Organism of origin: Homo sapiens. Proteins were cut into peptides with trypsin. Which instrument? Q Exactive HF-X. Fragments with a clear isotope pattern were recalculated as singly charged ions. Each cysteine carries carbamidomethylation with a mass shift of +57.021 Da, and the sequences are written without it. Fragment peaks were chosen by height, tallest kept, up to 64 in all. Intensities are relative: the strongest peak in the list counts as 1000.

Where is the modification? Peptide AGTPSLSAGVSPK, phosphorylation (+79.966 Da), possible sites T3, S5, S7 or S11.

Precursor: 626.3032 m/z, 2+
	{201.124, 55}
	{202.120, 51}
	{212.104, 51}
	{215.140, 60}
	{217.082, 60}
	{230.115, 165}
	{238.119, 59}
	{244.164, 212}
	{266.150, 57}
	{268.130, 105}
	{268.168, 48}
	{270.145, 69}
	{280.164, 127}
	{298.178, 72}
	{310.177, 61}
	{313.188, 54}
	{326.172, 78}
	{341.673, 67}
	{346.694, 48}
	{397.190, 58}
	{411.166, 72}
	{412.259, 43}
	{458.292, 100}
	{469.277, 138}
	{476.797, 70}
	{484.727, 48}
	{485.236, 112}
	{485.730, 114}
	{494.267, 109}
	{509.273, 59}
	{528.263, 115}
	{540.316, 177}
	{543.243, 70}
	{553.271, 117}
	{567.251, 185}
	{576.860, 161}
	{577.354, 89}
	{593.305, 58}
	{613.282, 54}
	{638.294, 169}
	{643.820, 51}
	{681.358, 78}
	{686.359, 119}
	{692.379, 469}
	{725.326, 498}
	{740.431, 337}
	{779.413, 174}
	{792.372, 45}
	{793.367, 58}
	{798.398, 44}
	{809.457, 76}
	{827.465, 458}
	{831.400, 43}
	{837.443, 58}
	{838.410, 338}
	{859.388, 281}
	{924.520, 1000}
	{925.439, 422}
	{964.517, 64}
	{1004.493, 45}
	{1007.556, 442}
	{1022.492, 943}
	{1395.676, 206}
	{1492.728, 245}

The peptide is AGTPSLSAGVS(ph)PK, with the modification on S11. Putting the modification on S11 matches y3 at 411.166, y5 at 567.251 and y6 at 638.294; putting it on S7 does not. The assignment to S11 agrees with y5 at 567.251, y7 at 725.326 and y8 at 838.410, while the assignment to S5 does not. Judged by y7 at 725.326, y9 at 925.439 and y10 at 1022.492, the fit is to S11 and not to T3.

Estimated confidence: high
Annotated peaks: 201.124 [internal SL] | 202.120 [a3] | 212.104 [b3-H2O] | 230.115 [b3] | 244.164 [y2] | 280.164 [internal PSL-H2O] | 298.178 [internal PSL] | 313.188 [y3-H3PO4] | 411.166 [y3] | 412.259 [y4-H3PO4] | 469.277 [y5-H3PO4] | 509.273 [b6-H2O] | 540.316 [y6-H3PO4] | 553.271 [y11-H2O²⁺] | 567.251 [y5] | 638.294 [y6] | 725.326 [y7] | 740.431 [y8-H3PO4] | 827.465 [y9-H3PO4] | 838.410 [y8] | 924.520 [y10-H3PO4] | 925.439 [y9] | 1004.493 [y10-H2O] | 1022.492 [y10]